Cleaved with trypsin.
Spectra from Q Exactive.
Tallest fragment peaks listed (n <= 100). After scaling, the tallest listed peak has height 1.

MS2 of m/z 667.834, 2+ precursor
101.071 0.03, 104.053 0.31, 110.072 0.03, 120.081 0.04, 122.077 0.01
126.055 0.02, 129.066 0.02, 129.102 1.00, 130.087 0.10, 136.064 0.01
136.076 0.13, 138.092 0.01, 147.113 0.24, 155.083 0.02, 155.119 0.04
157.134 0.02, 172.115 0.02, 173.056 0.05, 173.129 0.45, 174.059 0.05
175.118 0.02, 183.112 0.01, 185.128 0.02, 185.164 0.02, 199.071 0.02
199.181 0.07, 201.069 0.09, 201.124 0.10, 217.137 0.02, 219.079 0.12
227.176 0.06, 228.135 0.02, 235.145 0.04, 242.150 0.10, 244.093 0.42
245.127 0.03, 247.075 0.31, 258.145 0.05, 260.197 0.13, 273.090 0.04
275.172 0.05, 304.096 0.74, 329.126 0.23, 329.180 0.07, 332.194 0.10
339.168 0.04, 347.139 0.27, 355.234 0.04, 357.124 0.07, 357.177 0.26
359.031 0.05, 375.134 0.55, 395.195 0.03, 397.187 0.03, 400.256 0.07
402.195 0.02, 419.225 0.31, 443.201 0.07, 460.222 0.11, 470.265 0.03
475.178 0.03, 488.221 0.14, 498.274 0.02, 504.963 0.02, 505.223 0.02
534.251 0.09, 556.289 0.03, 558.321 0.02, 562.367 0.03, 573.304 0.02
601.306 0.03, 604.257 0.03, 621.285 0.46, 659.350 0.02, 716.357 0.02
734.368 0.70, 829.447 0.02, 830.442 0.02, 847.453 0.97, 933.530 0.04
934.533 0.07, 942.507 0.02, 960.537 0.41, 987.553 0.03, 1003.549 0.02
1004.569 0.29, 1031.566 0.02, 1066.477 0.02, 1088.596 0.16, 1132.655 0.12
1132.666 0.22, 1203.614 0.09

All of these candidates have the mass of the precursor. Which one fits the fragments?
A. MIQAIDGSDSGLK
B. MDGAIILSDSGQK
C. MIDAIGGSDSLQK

MDGAIILSDSGQK, candidate B. Per candidate, the matched b and y ions number 4 for A, 17 for B and 6 for C.

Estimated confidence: 99%
Fragment matches:
147.113,y1 +K
275.172,y2 +Q
332.194,y3 +G
419.225,y4 +S
534.251,y5 +D
621.285,y6 +S
734.368,y7 +L
847.453,y8 +I
960.537,y9 +I
1031.566,y10 +A
1088.596,y11 +G
1203.614,y12 +D
247.075,b2 +MD
304.096,b3 +G
375.134,b4 +A
488.221,b5 +I
601.306,b6 +I
129.102,y1-H2O
130.087,y1-NH3
258.145,y2-NH3
402.195,y4-NH3
604.257,y6-NH3
716.357,y7-H2O
829.447,y8-H2O
357.124,b4-H2O
219.079,a2
347.139,a4
460.222,a5
573.304,a6
129.066,GA internal
157.134,AI-CO internal
173.056,DG internal
173.129,LS-CO internal
183.112,LS-H2O internal
185.128,AI internal
199.181,II-CO internal
201.124,LS internal
227.176,II internal
242.150,GAI internal
244.093,DGA internal
355.234,GAII internal
357.177,DGAI internal
101.071,immonium Q
104.053,immonium M